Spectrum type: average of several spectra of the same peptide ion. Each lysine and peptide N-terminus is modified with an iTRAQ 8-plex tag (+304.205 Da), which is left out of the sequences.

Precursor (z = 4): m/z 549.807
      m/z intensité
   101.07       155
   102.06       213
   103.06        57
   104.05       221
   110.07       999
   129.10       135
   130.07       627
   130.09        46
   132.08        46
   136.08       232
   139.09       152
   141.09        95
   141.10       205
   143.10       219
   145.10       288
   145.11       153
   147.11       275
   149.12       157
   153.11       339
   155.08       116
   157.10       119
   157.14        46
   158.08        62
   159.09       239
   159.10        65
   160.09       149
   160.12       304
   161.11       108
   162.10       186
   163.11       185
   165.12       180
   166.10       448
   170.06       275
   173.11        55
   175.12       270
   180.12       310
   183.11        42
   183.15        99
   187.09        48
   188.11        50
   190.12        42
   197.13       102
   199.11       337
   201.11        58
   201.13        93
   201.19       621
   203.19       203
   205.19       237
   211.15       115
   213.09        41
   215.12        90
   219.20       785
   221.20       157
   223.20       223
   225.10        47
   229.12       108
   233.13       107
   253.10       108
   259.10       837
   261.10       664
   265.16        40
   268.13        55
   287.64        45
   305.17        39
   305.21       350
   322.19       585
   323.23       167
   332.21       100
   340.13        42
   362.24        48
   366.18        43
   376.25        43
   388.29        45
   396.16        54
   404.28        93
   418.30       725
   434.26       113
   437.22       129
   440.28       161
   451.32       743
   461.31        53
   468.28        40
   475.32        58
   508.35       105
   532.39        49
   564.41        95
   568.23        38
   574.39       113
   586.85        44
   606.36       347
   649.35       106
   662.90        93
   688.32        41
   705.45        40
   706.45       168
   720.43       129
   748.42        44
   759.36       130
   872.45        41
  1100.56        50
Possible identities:
* LIISDHLDLLANHDFR, 99%
Modifications: only the fixed ones
Calculated monoisotopic mass: 2195.2006 Da
Explained intensity: 21%
Backbone bonds with an ion: 10 of 15
Source protein: RNA polymerase sigma-54 factor (rpoN, P24255)
Position in protein: 218-233
Taxon: Escherichia coli
Stretches of unproven order: I2-L7
Matched peaks: 175.12 y1; 322.19 y2; 437.22 y3; 287.64 y4++; 688.32 y5; 759.36 y6; 872.45 y7; 1100.56 y9; 418.30 b1; 606.36 b8++; 662.90 b9++; 305.17 y2-NH3; 110.07 H immonium; 305.21 tag ion

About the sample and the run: Species: Escherichia coli. Precursors were fragmented using HCD.